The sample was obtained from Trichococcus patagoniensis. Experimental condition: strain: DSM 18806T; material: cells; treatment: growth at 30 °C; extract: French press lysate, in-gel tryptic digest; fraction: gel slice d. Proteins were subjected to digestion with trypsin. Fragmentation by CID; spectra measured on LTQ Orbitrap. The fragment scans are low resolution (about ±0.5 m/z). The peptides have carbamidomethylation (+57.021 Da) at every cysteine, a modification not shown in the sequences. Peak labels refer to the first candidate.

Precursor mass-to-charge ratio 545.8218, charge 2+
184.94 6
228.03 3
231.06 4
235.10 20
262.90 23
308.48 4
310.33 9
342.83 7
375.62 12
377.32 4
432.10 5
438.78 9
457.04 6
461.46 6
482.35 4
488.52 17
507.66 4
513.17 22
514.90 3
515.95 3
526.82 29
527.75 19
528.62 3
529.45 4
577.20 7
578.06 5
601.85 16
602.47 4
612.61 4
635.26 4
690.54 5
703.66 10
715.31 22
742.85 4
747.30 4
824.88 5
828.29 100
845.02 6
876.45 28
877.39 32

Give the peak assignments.
228.03 -> y2-H2O, 235.10 -> a2, 262.90 -> b2, 601.85 -> y5, 715.31 -> y6, 828.29 -> y7

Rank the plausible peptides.
YVILPQMVK (high)